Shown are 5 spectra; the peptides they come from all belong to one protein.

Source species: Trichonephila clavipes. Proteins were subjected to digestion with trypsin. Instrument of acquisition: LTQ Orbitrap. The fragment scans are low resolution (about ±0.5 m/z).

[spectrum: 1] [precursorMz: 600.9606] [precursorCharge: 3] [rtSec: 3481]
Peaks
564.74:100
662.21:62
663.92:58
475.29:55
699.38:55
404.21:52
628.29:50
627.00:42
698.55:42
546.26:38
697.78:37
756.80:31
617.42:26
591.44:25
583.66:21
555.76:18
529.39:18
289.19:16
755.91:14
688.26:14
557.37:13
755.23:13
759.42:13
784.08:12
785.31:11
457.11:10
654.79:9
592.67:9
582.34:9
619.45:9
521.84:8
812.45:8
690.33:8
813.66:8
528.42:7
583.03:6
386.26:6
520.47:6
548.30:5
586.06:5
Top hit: GRELGGDSGAAAAAAAADGGR [0.99]
Peaks accounted for: {"y3": 289.19, "y4": 404.21, "y5": 475.29, "y6": 546.26, "y7": 617.42, "y8": 688.26, "y9": 759.42, "b12^2": 521.84, "b13^2": 557.37, "b15^2": 628.29, "b16^2": 663.92, "b17^2": 699.38, "b18^2": 756.80, "y4-H2O": 386.26, "y6-H2O": 528.42, "b13-H2O^2": 548.30, "b15-H2O^2": 619.45, "b16-H2O^2": 654.79, "b17-H2O^2": 690.33, "y10-H2O or b9-NH3": 812.45}

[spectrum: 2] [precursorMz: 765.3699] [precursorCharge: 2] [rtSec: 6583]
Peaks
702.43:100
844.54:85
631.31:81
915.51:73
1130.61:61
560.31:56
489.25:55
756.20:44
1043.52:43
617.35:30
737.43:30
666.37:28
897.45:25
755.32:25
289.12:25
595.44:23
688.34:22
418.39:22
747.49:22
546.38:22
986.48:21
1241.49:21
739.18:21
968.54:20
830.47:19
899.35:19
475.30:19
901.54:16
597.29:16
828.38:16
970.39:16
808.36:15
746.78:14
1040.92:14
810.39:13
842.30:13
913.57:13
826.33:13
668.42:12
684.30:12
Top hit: GLGGDSGAAAAAAAAEGGR [0.99]
Peaks accounted for: {"y3": 289.12, "y4": 418.39, "y5": 489.25, "y6": 560.31, "y7": 631.31, "y8": 702.43, "y10": 844.54, "y11": 915.51, "y12": 986.48, "y13": 1043.52, "y14": 1130.61, "b11": 828.38, "b12": 899.35, "b13": 970.39, "b16": 1241.49, "y8-H2O": 684.30, "y9-H2O": 755.32, "y11-H2O": 897.45, "y12-H2O": 968.54, "b8-H2O": 597.29, "b11-H2O": 810.39, "prec-H2O^2": 756.20}

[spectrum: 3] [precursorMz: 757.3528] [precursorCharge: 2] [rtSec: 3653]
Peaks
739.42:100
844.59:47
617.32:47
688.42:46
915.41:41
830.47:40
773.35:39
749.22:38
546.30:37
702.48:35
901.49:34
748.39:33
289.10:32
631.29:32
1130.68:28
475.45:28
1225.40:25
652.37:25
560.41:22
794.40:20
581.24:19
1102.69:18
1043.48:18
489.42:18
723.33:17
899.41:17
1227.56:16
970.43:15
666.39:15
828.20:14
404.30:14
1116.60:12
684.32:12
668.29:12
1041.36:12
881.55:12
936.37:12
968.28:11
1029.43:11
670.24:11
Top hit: GPGGDSGAAAAAAAAEGGR [0.99]
Peaks accounted for: {"y3": 289.10, "y5": 489.42, "y6": 560.41, "y7": 631.29, "y8": 702.48, "y9": 773.35, "y10": 844.59, "y11": 915.41, "y13": 1043.48, "y14": 1130.68, "b9": 670.24, "b16": 1225.40, "y8-H2O": 684.32, "y15-H2O": 1227.56, "b8-H2O": 581.24, "b10-H2O": 723.33, "b11-H2O": 794.40, "b13-H2O": 936.37, "prec-H2O^2": 748.39, "prec-NH3^2": 749.22}

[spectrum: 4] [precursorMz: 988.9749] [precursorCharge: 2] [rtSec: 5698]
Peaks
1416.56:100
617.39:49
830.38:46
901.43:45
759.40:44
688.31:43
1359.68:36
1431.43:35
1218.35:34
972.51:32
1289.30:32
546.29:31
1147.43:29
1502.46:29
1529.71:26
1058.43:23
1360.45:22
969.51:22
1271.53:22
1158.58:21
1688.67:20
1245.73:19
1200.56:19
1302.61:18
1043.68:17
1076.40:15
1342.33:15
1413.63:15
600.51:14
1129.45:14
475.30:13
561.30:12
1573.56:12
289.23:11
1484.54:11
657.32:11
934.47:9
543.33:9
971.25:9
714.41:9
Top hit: GLYGGLGGGSDAAAAAAAAADGGR [0.99]
Peaks accounted for: {"y3": 289.23, "y5": 475.30, "y6": 546.29, "y7": 617.39, "y8": 688.31, "y9": 759.40, "y10": 830.38, "y11": 901.43, "y12": 972.51, "y13": 1043.68, "y14": 1158.58, "y15": 1245.73, "y16": 1302.61, "y17": 1359.68, "y18": 1416.56, "y19": 1529.71, "b6": 561.30, "b11": 934.47, "b13": 1076.40, "b14": 1147.43, "b15": 1218.35, "b16": 1289.30, "b18": 1431.43, "b19": 1502.46, "b20": 1573.56, "b21": 1688.67, "b6-H2O": 543.33, "b8-H2O": 657.32, "b9-H2O": 714.41, "b13-H2O": 1058.43, "b14-H2O": 1129.45, "b15-H2O": 1200.56, "b16-H2O": 1271.53, "b18-H2O": 1413.63, "b19-H2O": 1484.54}

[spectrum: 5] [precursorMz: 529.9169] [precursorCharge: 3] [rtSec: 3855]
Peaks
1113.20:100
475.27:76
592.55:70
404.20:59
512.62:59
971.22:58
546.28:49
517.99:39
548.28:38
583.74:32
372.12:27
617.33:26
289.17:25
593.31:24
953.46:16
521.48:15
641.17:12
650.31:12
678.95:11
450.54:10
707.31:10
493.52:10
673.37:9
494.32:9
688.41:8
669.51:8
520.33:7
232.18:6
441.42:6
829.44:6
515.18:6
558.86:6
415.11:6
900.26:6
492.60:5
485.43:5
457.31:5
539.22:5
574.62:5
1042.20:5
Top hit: ELGGDSGAAAAAAAADGGR [0.99]
Peaks accounted for: {"y2": 232.18, "y3": 289.17, "y4": 404.20, "y5": 475.27, "y6": 546.28, "y7": 617.33, "y8": 688.41, "y13^2": 515.18, "y14^2": 558.86, "y17^2": 673.37, "b10": 829.44, "b10^2": 415.11, "b15^2": 592.55, "b16^2": 650.31, "b17^2": 678.95, "b18^2": 707.31, "y5-H2O": 457.31, "b12-H2O": 953.46, "b13-H2O^2": 512.62, "b14-H2O^2": 548.28, "b15-H2O^2": 583.74}

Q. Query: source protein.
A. Major ampullate spidroin 3B variant 2 (MaSp3B2, A0A8X7BMF5).